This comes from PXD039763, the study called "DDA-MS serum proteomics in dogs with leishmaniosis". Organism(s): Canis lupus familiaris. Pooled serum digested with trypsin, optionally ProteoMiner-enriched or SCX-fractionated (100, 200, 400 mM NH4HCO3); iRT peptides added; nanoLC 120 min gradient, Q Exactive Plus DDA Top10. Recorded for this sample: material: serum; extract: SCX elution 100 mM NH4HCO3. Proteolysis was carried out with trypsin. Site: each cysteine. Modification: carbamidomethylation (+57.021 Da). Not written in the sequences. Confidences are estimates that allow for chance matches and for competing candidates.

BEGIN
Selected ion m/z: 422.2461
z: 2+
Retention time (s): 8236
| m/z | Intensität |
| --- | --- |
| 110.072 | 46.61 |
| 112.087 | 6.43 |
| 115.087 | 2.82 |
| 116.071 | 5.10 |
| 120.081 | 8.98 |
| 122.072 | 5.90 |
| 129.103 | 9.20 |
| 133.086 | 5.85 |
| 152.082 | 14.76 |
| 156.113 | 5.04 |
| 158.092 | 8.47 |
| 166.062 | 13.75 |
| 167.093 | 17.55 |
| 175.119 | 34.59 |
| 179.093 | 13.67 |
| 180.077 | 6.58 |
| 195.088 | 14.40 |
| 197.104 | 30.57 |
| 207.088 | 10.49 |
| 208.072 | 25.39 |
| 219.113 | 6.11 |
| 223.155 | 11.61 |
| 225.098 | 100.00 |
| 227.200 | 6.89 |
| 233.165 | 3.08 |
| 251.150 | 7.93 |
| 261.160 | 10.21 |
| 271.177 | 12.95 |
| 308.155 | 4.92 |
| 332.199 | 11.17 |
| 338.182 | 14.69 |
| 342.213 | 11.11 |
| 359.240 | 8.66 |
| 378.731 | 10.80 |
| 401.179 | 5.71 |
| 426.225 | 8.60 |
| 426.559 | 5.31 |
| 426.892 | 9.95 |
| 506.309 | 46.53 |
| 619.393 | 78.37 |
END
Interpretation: SHLFALR, probability 99%
PTMs: none
Chemical formula: C39H62N12O9
Precursor mass error: +1.6 ppm
Share of listed intensity explained: 73%
Cleavages seen: 5 of 6
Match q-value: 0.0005
Neutral mass: 842.478 Da
Order not fixed by the main ion series: A5-L6
Peak annotations: 110.072 is imm H; 112.087 is imm R-NH3; 120.081 is imm F; 158.092 is y1-NH3; 175.119 is y1; 197.104 is a2; 207.088 is b2-H2O; 219.113 is internal FA; 223.155 is internal HL-CO; 225.098 is b2; 233.165 is internal LF-CO; 251.150 is internal HL; 261.160 is internal LF; 271.177 is y2-NH3; 332.199 is internal LFA; 338.182 is b3; 342.213 is y3-NH3; 359.240 is y3; 378.731 is y6^2+; 506.309 is y4; 619.393 is y5